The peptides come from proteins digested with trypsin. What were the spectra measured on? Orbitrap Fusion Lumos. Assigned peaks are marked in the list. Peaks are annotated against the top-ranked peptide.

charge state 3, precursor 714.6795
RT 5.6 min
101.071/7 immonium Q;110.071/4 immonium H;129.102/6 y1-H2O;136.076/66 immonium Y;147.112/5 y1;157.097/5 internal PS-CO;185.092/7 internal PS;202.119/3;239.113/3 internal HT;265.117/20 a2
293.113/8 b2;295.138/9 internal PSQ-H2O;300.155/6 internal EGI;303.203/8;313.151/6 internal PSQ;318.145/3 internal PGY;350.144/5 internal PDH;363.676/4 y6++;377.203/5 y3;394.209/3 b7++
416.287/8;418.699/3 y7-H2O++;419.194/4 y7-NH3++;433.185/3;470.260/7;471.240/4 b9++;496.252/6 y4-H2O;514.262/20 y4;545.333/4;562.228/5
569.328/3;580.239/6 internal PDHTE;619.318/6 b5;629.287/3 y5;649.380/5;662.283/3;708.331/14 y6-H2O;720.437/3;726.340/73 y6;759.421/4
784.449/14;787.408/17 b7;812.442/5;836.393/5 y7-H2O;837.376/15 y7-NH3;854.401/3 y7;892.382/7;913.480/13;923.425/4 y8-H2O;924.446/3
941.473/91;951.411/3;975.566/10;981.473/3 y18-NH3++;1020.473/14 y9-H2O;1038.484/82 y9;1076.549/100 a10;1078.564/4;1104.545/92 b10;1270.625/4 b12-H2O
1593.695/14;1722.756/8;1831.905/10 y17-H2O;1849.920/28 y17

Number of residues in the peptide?
The peptide has 19 residues.

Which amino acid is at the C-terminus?
It is lysine (K).

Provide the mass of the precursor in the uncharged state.
That works out to 2141.017 Da: (m/z − 1.00728) × 3.

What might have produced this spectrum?
YEGIRPAPGYPSQPDHTEK (0.99)

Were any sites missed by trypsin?
Zero.